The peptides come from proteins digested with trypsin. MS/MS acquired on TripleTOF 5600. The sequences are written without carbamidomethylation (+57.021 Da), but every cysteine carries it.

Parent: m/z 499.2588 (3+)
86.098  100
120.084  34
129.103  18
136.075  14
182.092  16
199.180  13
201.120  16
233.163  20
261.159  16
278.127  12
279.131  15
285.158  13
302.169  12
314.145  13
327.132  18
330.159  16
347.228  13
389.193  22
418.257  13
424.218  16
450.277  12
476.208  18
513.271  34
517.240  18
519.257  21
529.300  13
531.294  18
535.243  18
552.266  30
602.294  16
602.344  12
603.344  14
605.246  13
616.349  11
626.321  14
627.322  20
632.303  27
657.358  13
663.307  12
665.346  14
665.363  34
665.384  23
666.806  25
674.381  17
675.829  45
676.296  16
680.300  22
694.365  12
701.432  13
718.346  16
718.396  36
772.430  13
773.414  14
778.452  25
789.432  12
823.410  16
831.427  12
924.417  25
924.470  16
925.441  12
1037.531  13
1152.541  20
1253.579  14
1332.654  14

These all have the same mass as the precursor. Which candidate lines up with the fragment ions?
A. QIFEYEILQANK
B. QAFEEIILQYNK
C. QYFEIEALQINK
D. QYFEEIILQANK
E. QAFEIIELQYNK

(B)

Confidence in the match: very high, 99%
Annotation: immonium L/I 86.10 | y1-18 129.10 | immonium Y 136.08 | b2-18 182.09 | y2 261.16 | y3 424.22 | b4 476.21 | int(LQYN) 519.26 | y4-17 535.24 | b5 605.25 | y5 665.36 | b6 718.35 | y6 778.45 | b7 831.43 | b11-17 1332.65